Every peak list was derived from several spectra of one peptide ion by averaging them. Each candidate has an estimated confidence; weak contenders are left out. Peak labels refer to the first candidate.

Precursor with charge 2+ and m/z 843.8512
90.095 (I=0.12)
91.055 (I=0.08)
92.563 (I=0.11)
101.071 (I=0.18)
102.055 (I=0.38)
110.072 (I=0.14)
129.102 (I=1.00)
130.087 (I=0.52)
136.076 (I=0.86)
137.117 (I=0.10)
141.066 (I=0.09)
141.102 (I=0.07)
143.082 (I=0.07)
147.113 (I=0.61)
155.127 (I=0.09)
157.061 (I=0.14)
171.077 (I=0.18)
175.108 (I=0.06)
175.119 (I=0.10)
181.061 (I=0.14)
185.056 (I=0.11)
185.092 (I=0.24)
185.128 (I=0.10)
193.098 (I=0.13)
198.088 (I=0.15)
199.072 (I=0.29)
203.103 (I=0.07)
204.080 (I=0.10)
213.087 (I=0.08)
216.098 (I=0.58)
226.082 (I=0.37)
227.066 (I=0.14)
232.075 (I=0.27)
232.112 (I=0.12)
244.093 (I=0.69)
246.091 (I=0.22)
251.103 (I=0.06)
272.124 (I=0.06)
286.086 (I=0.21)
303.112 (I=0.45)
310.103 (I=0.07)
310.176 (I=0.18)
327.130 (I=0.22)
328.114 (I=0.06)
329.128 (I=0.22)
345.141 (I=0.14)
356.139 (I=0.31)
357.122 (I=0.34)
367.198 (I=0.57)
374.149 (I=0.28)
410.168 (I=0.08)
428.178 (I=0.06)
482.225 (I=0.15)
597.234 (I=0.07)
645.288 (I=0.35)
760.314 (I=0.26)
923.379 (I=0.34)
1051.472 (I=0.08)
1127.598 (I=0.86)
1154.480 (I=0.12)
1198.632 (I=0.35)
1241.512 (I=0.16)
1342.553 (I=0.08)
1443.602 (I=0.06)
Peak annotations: 147.113 y1, 310.176 y2, 367.198 y3, 482.225 y4, 645.288 y5, 760.314 y6, 923.379 y7, 1051.472 y8, 1154.480 y9, 1241.512 y10, 1342.553 y11, 1443.602 y12, 244.093 b2, 345.141 b3, 129.102 y1-H2O, 130.087 y1-NH3, 226.082 b2-H2O, 227.066 b2-NH3, 327.130 b3-H2O, 328.114 b3-NH3, 428.178 b4-H2O, 374.149 b7-NH3++, 216.098 a2, 175.108 int(TT-CO), 185.092 int(TT-H2O), 203.103 int(TT), 232.112 int(CK), 102.055 imm E, 136.076 imm Y
ID: NETTSCKYDYDGYK
Assignment confidence: 99%
PTMs: none; Elemental formula: C72H103N17O28S; Theoretical neutral mass: 1685.6879 Da; Cleavages seen: 12 of 13; Source protein: Metal-binding protein ZinT (zinT, P76344); Organism: Escherichia coli

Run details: The analysed material came from Escherichia coli. The experiment used HCD for fragmentation.